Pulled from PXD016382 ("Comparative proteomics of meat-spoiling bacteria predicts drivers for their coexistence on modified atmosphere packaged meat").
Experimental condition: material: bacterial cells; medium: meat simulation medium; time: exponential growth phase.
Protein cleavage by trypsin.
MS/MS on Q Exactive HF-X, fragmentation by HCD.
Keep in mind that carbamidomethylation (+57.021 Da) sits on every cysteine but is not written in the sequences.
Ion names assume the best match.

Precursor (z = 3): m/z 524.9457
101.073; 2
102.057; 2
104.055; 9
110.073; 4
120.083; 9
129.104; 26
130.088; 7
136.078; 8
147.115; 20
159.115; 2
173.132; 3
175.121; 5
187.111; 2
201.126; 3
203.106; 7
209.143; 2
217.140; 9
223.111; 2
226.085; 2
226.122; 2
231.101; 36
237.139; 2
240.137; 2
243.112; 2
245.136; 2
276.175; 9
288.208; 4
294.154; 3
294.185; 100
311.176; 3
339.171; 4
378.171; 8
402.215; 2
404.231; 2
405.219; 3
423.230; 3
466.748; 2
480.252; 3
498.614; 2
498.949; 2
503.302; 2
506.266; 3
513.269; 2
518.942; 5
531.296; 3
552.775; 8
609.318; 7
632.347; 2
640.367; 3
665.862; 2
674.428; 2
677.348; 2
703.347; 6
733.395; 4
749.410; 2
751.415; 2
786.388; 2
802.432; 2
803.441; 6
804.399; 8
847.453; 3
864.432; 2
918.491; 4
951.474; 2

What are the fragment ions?
101.073,a(1)
102.057,imm(E)
175.121,y(1)
226.085,b(2)-NH3
243.112,b(2)
288.208,y(2)
339.171,b(3)-NH3
466.748,y(8)(2+)
518.942,precursor-H2O(3+)
531.296,y(4)
552.775,y(10)(2+)
609.318,y(11)(2+)
665.862,y(12)(2+)
703.347,y(6)
751.415,b(7)-H2O
786.388,y(7)-H2O
804.399,y(7)

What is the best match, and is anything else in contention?
QNLLGDKTGDNEIR (0.99)
Probably mixed in: VSMTEVAGTR [z=2] - b(2) 187.111, y(4) 404.231, y(5) 503.302, y(6) 632.347, y(7) 733.395, y(8) 864.432, y(9) 951.474